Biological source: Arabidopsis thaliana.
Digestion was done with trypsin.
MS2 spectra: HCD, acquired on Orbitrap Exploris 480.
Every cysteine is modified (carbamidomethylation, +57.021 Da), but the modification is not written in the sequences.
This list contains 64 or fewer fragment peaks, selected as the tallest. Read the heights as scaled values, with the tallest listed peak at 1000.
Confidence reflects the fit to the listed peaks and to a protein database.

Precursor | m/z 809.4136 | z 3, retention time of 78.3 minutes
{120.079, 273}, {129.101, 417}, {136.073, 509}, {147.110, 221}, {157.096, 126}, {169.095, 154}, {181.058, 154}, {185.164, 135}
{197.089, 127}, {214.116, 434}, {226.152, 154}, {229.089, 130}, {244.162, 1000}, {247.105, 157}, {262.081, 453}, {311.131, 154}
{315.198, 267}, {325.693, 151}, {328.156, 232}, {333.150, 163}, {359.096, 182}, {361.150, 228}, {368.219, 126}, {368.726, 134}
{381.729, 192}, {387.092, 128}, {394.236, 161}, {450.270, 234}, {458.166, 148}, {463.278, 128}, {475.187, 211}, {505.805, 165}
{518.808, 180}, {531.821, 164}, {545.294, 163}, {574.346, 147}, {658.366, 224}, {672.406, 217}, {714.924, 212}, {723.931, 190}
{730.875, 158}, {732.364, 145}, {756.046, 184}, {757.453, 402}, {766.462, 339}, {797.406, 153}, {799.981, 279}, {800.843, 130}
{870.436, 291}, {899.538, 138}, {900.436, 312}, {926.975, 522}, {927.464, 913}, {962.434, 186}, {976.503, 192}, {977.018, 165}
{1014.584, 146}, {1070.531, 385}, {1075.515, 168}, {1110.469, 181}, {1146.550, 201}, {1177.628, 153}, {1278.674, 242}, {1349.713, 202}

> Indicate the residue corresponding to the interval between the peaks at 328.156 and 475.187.
Gap: 147.031 | Match: methionine (M) with oxidation | Residue mass: 147.035

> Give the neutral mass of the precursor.
In daltons, 2425.219, from (m/z − 1.00728) × 3.

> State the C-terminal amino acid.
K = lysine.

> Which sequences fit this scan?
VNNM[+15.9949]VLFDQATYDKLLTEAPK, 99%

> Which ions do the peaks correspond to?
[(120.08, "imm. F"), (129.10, "y(1)-H2O"), (136.07, "imm. Y"), (147.11, "y(1)"), (197.09, "b(2)-NH3"), (214.12, "b(2)"), (226.15, "y(2)-H2O"), (244.16, "y(2)"), (311.13, "b(3)-NH3"), (315.20, "y(3)"), (328.16, "b(3)"), (361.15, "internal NM[+15.9949]V"), (450.27, "y(8)^2+"), (458.17, "b(4)-NH3"), (475.19, "b(4)"), (658.37, "y(6)"), (730.88, "y(13)-NH3^2+"), (870.44, "y(15)^2+"), (899.54, "y(8)"), (926.98, "y(16)^2+"), (976.50, "y(17)^2+"), (1177.63, "y(10)"), (1278.67, "y(11)"), (1349.71, "y(12)")]

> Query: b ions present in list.
b2, b3 and b4.

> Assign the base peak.
m/z 244.162 is y(2): the last 2 residues (PK), charge 1+.

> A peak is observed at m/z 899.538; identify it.
It is y(8) at m/z 899.538: the last 8 residues (KLLTEAPK), charge 1+.

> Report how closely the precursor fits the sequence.
The theoretical value, m/z 809.4139, yields a relative error of -0.4 ppm.